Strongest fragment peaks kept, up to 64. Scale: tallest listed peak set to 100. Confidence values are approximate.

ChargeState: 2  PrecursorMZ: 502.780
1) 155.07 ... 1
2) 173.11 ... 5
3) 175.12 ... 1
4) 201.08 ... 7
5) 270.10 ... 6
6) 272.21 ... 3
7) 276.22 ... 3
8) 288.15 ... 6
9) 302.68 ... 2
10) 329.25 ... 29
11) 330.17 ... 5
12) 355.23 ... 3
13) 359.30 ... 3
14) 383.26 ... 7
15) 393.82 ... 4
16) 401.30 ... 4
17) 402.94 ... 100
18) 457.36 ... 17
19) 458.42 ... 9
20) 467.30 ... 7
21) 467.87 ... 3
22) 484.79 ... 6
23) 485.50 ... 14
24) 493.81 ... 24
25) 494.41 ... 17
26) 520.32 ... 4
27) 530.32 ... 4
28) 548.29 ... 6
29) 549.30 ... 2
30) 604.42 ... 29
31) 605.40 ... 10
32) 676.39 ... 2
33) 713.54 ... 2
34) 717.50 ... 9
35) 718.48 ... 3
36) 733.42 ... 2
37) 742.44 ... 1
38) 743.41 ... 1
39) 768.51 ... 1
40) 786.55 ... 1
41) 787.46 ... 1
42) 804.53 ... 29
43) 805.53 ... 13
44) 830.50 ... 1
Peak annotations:
272.21,y2
401.30,y3
548.29,y4
676.39,y5
804.53,y6
402.94,y6^2
201.08,b2
329.25,b3
457.36,b4
604.42,b5
733.42,b6
830.50,b7
383.26,y3-18
530.32,y4-18
393.82,y6-18^2
173.11,a2
493.81,prec-18^2
549.30,y4 13C
605.40,b5 13C
805.53,y6 13C
Matches:
#1 SLQKFEPR: 0.99
PTMs: none
Theoretical neutral mass: 1003.5451 Da
Intensity explained: 73%
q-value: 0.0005
Protein: Bud site selection protein 22 (BUD22, Q04347)
Protein positions: 25-32
Taxon: Saccharomyces cerevisiae
Neutral mass: 1003.545 Da
Order not shown by the fragments: S1-L2

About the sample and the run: The sample material stems from Saccharomyces cerevisiae. The sample: material: Rad3-protein A immunoprecipitate (TFIIH) from whole-cell extract; medium: CSM minus leucine; extract: IgG pull-down, TEV elution, trypsin digest. Digestion enzyme: trypsin. The measurements were made on Orbitrap Eclipse. Fragment m/z values are accurate only to about 0.5.